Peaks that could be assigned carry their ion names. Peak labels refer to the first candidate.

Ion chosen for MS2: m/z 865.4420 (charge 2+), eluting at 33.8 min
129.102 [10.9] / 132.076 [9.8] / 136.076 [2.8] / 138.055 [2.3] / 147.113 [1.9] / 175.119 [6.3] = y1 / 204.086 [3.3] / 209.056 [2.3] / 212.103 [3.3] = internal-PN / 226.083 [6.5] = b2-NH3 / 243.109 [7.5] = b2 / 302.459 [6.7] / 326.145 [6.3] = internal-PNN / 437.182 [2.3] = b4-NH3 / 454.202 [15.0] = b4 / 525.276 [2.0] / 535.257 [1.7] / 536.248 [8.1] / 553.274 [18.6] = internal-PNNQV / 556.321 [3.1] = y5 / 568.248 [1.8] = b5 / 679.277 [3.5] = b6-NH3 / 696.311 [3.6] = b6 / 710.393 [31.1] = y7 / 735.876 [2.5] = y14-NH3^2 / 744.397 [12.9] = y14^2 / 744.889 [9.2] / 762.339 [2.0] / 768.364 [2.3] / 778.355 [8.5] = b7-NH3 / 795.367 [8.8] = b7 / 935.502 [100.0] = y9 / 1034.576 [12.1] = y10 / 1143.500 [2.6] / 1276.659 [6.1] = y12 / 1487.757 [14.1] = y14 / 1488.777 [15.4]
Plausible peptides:
1. NQPNNQVPQPGPGLNR 0.99
Modified residues: none | Molecular formula: C72H116N26O24 | Precursor mass error: +2.2 ppm | Intensity explained: 77% | Backbone bonds with an ion: 8 of 15 | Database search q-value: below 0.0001 | Measured neutral mass: 1728.869 Da | Order not shown by the fragments: N1-Q2, P3-N4, P8-Q9, P10-G11, P12-N15

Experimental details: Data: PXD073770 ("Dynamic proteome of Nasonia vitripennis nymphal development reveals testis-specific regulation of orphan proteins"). Taxon: Nasonia vitripennis. Proteolysis was carried out with trypsin. The instrument in this experiment was Q Exactive HF.